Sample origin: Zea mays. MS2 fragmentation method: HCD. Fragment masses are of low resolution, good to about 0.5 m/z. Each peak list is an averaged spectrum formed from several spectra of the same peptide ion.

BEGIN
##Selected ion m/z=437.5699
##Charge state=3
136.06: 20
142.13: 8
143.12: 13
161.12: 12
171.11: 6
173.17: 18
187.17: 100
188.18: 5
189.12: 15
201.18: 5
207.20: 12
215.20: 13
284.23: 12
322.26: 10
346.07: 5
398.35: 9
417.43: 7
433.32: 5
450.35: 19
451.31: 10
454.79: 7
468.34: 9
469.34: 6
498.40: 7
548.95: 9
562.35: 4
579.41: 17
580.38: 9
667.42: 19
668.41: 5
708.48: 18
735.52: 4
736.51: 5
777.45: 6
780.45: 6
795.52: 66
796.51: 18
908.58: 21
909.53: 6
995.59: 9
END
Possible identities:
* TLTSLSEEFRK (99%)
Monoisotopic mass: 1309.6878 Da
Share of listed intensity explained: 61%
Backbone bonds with an ion: 7 of 10
Order taken from the database: T1-L2, F9-K11
What each peak is: 450.35 y3; 579.41 y4; 708.48 y5; 795.52 y6; 398.35 y6++; 908.58 y7; 454.79 y7++; 995.59 y8; 548.95 y9++; 215.20 b2; 433.32 y3-NH3; 562.35 y4-NH3; 777.45 y6-H2O; 187.17 a2; 580.38 y4 isotope; 796.51 y6 isotope; 909.53 y7 isotope